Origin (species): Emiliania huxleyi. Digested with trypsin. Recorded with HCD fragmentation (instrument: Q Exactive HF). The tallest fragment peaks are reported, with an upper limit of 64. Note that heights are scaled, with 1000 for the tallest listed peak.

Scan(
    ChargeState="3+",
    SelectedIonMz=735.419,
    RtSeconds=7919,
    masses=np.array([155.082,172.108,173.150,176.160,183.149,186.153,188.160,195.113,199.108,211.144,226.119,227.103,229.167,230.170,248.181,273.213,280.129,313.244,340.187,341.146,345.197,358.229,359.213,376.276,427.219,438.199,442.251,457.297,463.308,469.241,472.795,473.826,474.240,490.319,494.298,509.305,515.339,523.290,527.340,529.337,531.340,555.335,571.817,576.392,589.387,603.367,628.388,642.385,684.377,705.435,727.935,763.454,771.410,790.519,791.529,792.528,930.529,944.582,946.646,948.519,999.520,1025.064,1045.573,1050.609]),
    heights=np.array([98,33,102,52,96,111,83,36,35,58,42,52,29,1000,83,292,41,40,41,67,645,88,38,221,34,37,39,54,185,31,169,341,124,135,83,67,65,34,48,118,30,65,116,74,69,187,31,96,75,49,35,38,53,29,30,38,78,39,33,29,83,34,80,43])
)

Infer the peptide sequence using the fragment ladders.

Neutral precursor mass: 2203.235 Da, from m/z 735.419 at charge 3+.

y-ion series, C-terminus onward, starting at 19.018 (water plus a proton):
y1 376.276: +357.258 = K(+229.16)
y2 490.319: +114.043 = N
y3 589.387: +99.068 = V
y4 946.646: +357.259 = K(+229.16)
How far from the last y ion to MH+? 1257.60 = a stretch that the mass alone does not identify

b series read N-terminus first; origin at a proton (1.007):
b1 345.197: +344.190 = D with the terminal +229.16
b2 442.251: +97.054 = P
b3 555.335: +113.084 = L/I
b4 684.377: +129.042 = E
b5 771.410: +87.033 = S
b7 999.520: +228.110 = a gap, perhaps D + L/I, or E + V, or M + P

Given the precursor mass, the b ion at 999.520 and the y ion at 946.646 break bonds that are 259.08 apart: a gap, perhaps C(+57.02) + V, or M + Q

These steps get as far as (tmt)-DPLES[gap 228.110][gap 259.08]K(tmt)VNK(tmt), leaving the gaps open. Leu and Ile weigh the same, so both are written L.

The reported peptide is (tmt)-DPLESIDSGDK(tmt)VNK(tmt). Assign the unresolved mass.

Gap 228.110 -> ID (228.111)
Gap 259.08 -> SGD (259.080)
Peptide mass: 2203.230 Da (calculated).

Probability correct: 99%
Peak annotations: 230.170 = whole tag | 340.187 = int(PLE) | 345.197 = b(1) | 376.276 = y(1) | 427.219 = int(PLES) | 442.251 = b(2) | 473.826 = y(4)²⁺ | 490.319 = y(2) | 527.340 = a(3) | 531.340 = y(5)²⁺ | 555.335 = b(3) | 589.387 = y(3) | 603.367 = y(7)²⁺ | 684.377 = b(4) | 771.410 = b(5) | 930.529 = y(13)²⁺ | 946.646 = y(4) | 999.520 = b(7)